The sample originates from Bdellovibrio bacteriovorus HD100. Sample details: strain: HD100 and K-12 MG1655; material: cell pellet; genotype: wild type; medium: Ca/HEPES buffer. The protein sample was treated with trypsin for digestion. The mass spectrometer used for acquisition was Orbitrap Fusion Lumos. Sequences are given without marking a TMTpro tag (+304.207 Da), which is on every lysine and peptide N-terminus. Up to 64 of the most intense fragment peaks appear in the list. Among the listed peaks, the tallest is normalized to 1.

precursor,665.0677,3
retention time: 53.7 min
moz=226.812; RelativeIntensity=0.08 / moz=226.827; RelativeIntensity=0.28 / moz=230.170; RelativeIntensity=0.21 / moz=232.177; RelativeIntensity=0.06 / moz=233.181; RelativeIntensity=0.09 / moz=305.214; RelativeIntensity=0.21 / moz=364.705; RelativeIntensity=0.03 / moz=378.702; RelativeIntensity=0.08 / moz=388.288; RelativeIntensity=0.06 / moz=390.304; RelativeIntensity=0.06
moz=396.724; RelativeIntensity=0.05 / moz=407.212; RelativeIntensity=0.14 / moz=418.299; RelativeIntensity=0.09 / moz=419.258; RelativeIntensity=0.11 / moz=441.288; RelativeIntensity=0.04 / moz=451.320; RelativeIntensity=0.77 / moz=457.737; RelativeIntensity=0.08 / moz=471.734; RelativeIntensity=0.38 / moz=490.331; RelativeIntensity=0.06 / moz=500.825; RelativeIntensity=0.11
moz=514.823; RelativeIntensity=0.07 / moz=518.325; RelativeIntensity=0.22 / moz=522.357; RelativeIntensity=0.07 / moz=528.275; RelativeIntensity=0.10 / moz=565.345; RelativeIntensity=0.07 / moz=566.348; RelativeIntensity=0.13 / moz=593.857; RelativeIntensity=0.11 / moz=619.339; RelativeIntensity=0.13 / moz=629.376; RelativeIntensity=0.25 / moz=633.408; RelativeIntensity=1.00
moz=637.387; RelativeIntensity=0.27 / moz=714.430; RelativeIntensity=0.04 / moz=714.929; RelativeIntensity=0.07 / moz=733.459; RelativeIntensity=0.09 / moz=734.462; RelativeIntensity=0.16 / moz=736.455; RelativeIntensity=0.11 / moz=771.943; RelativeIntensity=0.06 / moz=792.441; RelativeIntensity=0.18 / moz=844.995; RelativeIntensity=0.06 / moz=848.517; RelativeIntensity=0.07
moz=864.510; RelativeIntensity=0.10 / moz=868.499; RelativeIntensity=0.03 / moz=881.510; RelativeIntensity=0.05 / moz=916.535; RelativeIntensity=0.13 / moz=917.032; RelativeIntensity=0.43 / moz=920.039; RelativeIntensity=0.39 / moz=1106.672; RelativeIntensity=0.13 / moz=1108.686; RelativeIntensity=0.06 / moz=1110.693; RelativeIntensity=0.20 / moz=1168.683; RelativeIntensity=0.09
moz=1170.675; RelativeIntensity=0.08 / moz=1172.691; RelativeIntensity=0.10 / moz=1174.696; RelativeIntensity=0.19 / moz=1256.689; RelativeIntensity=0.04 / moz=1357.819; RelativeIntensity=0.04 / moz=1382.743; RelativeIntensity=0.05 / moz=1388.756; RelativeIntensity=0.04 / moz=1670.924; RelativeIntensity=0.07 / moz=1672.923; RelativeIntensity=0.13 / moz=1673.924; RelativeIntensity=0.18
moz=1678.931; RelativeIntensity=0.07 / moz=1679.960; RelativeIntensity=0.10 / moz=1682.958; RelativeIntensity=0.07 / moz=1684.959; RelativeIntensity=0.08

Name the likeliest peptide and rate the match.
KGSFTGAVADK
How sure: 99%
Other possibilities: none

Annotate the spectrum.
305.214 → intact tag
441.288 → b3++
451.320 → y1
514.823 → b4++
565.345 → b5++
566.348 → y2
593.857 → b6++
629.376 → b7++
637.387 → y3
714.430 → b9++
736.455 → y4
771.943 → b10++
864.510 → y6
1256.689 → y10